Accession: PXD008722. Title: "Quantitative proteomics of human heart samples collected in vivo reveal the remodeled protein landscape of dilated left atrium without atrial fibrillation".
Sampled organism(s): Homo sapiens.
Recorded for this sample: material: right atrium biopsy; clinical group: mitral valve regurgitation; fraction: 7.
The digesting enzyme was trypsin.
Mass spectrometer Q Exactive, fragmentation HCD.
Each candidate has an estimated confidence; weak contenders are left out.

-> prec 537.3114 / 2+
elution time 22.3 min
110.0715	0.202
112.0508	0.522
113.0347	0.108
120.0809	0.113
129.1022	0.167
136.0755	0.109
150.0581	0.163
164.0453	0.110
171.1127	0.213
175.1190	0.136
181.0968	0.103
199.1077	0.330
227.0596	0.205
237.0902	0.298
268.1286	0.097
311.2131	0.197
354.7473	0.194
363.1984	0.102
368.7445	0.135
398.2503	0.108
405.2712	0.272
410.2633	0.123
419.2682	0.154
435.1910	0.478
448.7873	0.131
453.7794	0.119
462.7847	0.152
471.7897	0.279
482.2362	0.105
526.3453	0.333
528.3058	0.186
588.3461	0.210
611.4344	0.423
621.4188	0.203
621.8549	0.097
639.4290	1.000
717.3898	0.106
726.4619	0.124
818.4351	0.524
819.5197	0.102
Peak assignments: 150.06 y1 +M, 237.09 y2 +S, 435.19 y4 +PT, 398.25 b3 +RLQ, 526.35 b4 +K, 639.43 b5 +L, 368.74 b6++ +P, 419.27 b7++ +T, 462.78 b8++ +S, 621.42 b5-H2O, 311.21 b5-H2O++, 819.52 b7-H2O, 410.26 b7-H2O++, 453.78 b8-H2O++, 611.43 a5, 528.31 precursor-H2O++, 171.11 internal-PT-CO, 181.10 internal-PT-H2O, 199.11 internal-PT
Ranked matches: {"RLQKLPTSM": "99%"}
Calculated mass: 1072.6063 Da | Error: +1.8 ppm | Intensity explained: 55% | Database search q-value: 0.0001 | Protein match: COX assembly mitochondrial protein homolog (CMC1, Q7Z7K0) | Location: 98-106 | Protein's organism: Homo sapiens